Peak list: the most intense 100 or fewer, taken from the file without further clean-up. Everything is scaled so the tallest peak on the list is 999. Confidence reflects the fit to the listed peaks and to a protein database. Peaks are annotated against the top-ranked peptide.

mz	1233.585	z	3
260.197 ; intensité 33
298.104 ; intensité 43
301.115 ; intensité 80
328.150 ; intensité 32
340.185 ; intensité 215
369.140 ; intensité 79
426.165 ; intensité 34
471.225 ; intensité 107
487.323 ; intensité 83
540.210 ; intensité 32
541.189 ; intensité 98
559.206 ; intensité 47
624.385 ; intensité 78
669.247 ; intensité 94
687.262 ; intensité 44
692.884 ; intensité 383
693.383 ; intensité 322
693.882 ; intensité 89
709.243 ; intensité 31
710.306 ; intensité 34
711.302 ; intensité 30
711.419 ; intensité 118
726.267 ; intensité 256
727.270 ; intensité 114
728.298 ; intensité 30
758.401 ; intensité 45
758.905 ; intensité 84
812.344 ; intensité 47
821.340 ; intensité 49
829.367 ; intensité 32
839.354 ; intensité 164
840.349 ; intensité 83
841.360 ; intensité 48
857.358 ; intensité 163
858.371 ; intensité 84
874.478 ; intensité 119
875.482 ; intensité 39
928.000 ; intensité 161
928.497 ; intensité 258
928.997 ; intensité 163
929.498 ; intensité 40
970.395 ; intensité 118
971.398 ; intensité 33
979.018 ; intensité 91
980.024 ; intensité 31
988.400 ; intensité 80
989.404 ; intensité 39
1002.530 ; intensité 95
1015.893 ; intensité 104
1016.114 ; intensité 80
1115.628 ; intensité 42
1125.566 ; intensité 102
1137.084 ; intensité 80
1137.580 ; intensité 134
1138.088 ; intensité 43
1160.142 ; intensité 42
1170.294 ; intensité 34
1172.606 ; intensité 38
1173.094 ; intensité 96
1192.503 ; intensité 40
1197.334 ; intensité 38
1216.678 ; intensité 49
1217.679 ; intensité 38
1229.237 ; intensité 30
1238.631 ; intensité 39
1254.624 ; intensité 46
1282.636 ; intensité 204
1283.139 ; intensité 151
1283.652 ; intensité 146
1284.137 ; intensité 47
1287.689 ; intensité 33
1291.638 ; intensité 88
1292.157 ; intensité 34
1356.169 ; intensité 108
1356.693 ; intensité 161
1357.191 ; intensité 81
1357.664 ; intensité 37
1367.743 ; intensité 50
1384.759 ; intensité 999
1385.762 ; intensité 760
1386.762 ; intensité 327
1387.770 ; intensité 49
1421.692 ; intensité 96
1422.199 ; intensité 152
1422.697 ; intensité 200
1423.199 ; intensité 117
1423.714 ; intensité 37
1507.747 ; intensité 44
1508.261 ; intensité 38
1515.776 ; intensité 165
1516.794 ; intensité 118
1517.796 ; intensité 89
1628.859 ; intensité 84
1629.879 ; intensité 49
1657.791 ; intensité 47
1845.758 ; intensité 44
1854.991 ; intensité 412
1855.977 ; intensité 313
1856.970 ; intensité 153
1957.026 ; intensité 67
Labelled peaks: 1384.759 [y12], 1385.762 [y12 iso1], 1854.991 [y16], 692.884 [y12^2], 1386.762 [y12 iso2], 693.383 [y12^2 iso1], 928.497 [y16^2 iso1], 726.267 [b8-H2O], 340.185 [internal-PEL], 1282.636 [y23^2], 1422.697 [y25^2 iso2], 1515.776 [y13], 839.354 [b9-H2O], 928.997 [y16^2 iso2], 857.358 [b9], 928.000 [y16^2], 1422.199 [y25^2 iso1], 1283.139 [y23^2 iso1], 1283.652 [y23^2 iso2], 1137.580 [y20^2 iso1], 874.478 [y7], 970.395 [b10-H2O], 711.419 [y6], 1423.199 [y25^2 iso3], 727.270 [b8-H2O iso1], 1356.169 [y24^2], 471.225 [internal-PELM], 541.189 [b6-H2O], 1421.692 [y25^2], 1002.530 [y8], 669.247 [b7-H2O], 693.882 [y12^2 iso2], 1628.859 [y14], 487.323 [y4], 301.115 [internal-GDQ], 988.400 [b10], 1137.084 [y20^2], 369.140 [b4-H2O], 624.385 [y5], 1367.743 [y12-NH3], 1387.770 [y12 iso3], 1216.678 [y10], 559.206 [b6], 758.401 [y13^2], 687.262 [b7], 1138.088 [y20^2 iso2], 298.104 [b3-H2O], 1115.628 [y9], 1192.503 [b12], 929.498 [y16^2 iso3], 875.482 [y7 iso1], 989.404 [b10 iso1], 1217.679 [y10 iso1], 1172.606 [y21^2], 426.165 [b5-H2O], 1287.689 [y11], 971.398 [b10-H2O iso1], 260.197 [y2], 328.150 [internal-ETP], 829.367 [a9]
Candidates:
  EEGAGDQGIMFGYASTETPELMPATLQYSHNILK, 99%
Mods: none; Elemental formula: C162H248N40O55S2; Monoisotopic mass: 3697.7280 Da; Intensity explained: 75%; Bond coverage: 21 of 33; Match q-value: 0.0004; From protein: Methionine adenosyltransferase (metK, A0A0H3C5U2); Protein positions: 129-162; Taxon: Caulobacter vibrioides; Precursor neutral mass: 3697.733 Da; Residues the ladder does not order: E1-D6, G8-I9, S15-T18, P19-E20, N31-I32, L33-K34

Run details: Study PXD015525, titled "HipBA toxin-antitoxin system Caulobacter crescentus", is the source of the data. Species sampled: Caulobacter vibrioides NA1000. Recorded for this sample: strain: NA1000; material: cells; genotype: wild type; time: exponential phase; medium: PYE; extract: SCX fraction, IMAC phosphopeptide enrichment. Proteins were cut into peptides with trypsin. Mass spectrometer Q Exactive, fragmentation HCD.